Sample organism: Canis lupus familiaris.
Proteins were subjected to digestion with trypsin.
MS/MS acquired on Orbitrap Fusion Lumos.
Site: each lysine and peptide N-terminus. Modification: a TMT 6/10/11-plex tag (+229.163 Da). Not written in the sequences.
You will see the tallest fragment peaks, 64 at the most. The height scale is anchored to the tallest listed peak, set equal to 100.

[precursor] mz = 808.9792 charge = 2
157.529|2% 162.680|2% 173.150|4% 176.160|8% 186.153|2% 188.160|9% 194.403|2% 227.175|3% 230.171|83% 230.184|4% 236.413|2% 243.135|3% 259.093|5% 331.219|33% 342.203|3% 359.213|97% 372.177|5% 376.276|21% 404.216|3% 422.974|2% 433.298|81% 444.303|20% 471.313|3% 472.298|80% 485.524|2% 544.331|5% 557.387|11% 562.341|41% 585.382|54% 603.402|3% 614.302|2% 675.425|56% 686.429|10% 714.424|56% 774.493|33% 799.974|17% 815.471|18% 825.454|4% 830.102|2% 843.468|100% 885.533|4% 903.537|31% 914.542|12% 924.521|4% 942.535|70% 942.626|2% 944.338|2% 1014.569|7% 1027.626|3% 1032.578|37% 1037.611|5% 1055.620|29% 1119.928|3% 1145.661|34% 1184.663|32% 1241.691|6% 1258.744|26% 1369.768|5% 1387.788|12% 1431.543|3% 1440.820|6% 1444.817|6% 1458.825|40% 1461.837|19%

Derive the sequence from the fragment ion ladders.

From precursor m/z 808.9792 and charge 2+, the neutral mass comes to 1615.944 Da.

y ions, from the C-terminus, starting at water plus a proton (19.018):
y1 376.276: +357.258 = K(+229.16)
y2 433.298: +57.022 = G
y3 562.341: +129.043 = E
y4 675.425: +113.084 = L/I
y5 774.493: +99.068 = V
y6 903.537: +129.044 = E
y7 1032.578: +129.041 = E
y8 1145.661: +113.083 = L/I
y9 1258.744: +113.083 = L/I
The gap from the last y ion to the whole peptide (MH+) is 358.21, which corresponds to E with the terminal +229.16

For the b series, read from the N-terminus and start from a proton (1.007):
b1 359.213: +358.206 = E with the terminal +229.16
b2 472.298: +113.085 = L/I
b3 585.382: +113.084 = L/I
b4 714.424: +129.042 = E
b5 843.468: +129.044 = E
b6 942.535: +99.067 = V
b7 1055.620: +113.085 = L/I
b8 1184.663: +129.043 = E
b9 1241.691: +57.028 = G
How far from the last b ion to MH+ minus water? 357.25 = K(+229.16)

It matches ELLEEVLEGK, which is 1615.944 Da by calculation. Note that the steps do not separate L from I.

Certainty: very high
Fragment assignments: 227.175 internal-LL | 230.171 whole tag | 243.135 internal-LE | 259.093 internal-EE | 331.219 a1 | 342.203 internal-EVL | 359.213 b1 | 372.177 internal-LEE | 376.276 y1 | 433.298 y2 | 444.303 a2 | 472.298 b2 | 544.331 y3-H2O | 557.387 a3 | 562.341 y3 | 585.382 b3 | 675.425 y4 | 686.429 a4 | 714.424 b4 | 774.493 y5 | 799.974 p-H2O(2+) | 815.471 a5 | 825.454 b5-H2O | 843.468 b5 | 885.533 y6-H2O | 903.537 y6 | 914.542 a6 | 924.521 b6-H2O | 942.535 b6 | 1014.569 y7-H2O | 1027.626 a7 | 1032.578 y7 | 1037.611 b7-H2O | 1055.620 b7 | 1145.661 y8 | 1184.663 b8 | 1241.691 b9 | 1258.744 y9